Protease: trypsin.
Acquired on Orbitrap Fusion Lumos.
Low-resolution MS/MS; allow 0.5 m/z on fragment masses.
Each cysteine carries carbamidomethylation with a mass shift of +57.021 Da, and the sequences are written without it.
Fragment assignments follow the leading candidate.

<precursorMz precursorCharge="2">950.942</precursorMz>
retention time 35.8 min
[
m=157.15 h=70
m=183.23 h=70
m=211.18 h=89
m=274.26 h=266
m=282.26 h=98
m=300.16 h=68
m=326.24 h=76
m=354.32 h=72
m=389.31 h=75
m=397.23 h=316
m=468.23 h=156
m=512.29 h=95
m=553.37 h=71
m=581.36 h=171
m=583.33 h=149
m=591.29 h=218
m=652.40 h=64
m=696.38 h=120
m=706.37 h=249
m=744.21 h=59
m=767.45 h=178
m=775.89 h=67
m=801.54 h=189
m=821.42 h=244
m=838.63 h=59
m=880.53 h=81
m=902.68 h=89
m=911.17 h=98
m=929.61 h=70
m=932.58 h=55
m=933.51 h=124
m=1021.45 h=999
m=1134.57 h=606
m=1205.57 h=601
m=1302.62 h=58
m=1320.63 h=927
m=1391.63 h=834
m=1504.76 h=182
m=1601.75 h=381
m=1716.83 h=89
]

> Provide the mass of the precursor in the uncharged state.
1899.869 Da, which is the difference m/z − 1.00728 multiplied by 2.

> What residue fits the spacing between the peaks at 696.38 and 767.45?
Delta = 71.07; match: alanine (A) (residue mass 71.04).

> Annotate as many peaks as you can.
- y2, 274.26
- b3-H2O, 282.26
- b3, 300.16
- y3, 389.31
- b4, 397.23
- a6, 553.37
- b6, 581.36
- y5, 591.29
- b7, 696.38
- y6, 706.37
- b8, 767.45
- y15(2+), 801.54
- y7, 821.42
- b9, 880.53
- y8-H2O, 932.58
- b10-H2O, 933.51
- y9, 1021.45
- y10, 1134.57
- y11, 1205.57
- y12-H2O, 1302.62
- y12, 1320.63
- y13, 1391.63
- y14, 1504.76
- y15, 1601.75
- y16, 1716.83

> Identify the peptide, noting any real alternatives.
AIDPLADALAEDDSDDVR
Confidence in the match: 99%

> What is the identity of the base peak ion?
The m/z 1021.45 peak is y9, meaning the last 9 residues (AEDDSDDVR), charge 1+.